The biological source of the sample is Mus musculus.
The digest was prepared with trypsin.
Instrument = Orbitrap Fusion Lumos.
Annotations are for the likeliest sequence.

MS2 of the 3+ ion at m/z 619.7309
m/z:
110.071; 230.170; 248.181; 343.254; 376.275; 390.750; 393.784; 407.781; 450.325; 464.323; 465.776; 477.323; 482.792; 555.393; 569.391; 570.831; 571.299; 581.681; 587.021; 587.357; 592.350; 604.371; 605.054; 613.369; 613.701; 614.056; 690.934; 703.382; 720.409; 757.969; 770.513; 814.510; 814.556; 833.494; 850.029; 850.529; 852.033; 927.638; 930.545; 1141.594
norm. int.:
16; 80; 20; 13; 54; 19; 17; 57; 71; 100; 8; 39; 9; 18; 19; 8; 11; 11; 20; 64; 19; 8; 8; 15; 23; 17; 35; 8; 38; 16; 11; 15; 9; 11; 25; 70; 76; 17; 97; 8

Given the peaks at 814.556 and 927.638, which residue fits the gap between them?
They sit 113.082 apart, and that matches leucine or isoleucine (L/I) (residue mass 113.084).

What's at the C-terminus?
Lysine [K].

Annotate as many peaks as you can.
{"464.323": "b4++", "930.545": "y6", "230.170": "intact tag", "407.781": "b3++", "376.275": "y1", "477.323": "y2", "720.409": "y4", "690.934": "b8++", "592.350": "y3", "569.391": "b6++", "614.056": "p-NH3+++", "927.638": "b4", "757.969": "y9++", "343.254": "b1", "833.494": "y5", "814.556": "b3", "465.776": "y6++", "703.382": "y4-NH3"}

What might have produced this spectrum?
* (tmt)-LNK(tmt)IPIQDTK(tmt) (99%)

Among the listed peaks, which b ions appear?
b1, b3, b4, b6 and b8.

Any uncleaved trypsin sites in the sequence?
1 (after K3).

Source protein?
Titin (Ttn, A2ASS6), residues 26343 to 26352.